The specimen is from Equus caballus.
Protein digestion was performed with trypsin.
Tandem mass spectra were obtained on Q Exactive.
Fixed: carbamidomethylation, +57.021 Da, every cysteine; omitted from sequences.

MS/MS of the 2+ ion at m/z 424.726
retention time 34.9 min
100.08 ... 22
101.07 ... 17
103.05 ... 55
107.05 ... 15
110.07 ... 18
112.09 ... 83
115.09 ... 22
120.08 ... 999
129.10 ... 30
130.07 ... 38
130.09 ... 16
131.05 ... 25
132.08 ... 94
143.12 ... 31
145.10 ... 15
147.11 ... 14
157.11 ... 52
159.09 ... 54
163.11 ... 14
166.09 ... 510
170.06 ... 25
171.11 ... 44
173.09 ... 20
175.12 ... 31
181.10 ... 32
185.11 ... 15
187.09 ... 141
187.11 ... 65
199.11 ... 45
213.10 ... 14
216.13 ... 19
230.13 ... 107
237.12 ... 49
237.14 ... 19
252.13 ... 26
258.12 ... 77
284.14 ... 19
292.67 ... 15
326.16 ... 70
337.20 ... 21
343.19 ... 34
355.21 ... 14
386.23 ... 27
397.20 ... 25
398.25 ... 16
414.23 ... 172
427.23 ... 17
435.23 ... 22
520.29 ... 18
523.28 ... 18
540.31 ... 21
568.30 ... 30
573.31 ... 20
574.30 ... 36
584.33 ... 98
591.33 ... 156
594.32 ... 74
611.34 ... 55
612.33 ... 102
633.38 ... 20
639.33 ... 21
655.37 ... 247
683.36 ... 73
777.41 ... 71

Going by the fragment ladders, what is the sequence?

A neutral mass of 847.437 Da follows from the precursor at m/z 424.726 with charge 2+.

y ions in order from the C-terminus, measured from water plus a proton (19.018):
y1 166.09: +147.07 = F
y2 237.12: +71.03 = A
y4 435.23: +198.11 = perhaps P + T (order unknown)
y5 591.33: +156.10 = R
y6 777.41: +186.08 = W
Step from the final y ion to the whole peptide (MH+): 71.03 = A

b series, read from the N-terminus, beginning at a proton (1.007):
b2 258.12: +257.11 = perhaps A + W, or E + Q (order unknown)
b3 414.23: +156.11 = R
b5 612.33: +198.10 = perhaps P + T (order unknown)
b6 683.36: +71.03 = A
Gap from the last b ion to MH+ - H2O: 147.07 = F

Result: AWR{198.10}AF, incomplete where a mass is shown.

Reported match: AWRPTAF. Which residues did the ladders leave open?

198.10: PT, 198.100 by calculation
Its calculated mass is 847.434 Da, and the precursor gives 847.437.

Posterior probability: 0.95
Fragment matches: imm(R-NH3) at 112.09, imm(F) at 120.08, int(TA-CO) at 145.10, imm(W) at 159.09, y1 at 166.09, int(PT-CO) at 171.11, int(TA) at 173.09, int(PT-H2O) at 181.10, int(PT) at 199.11, a2 at 230.13, y2 at 237.12, b2 at 258.12, int(RPT-H2O) at 337.20, int(WR) at 343.19, int(RPT) at 355.21, a3 at 386.23, b3-NH3 at 397.20, b3 at 414.23, y4 at 435.23, y5-H2O at 573.31, y5-NH3 at 574.30, a5 at 584.33, y5 at 591.33, b5-H2O at 594.32, b5 at 612.33, a6 at 655.37, b6 at 683.36, y6 at 777.41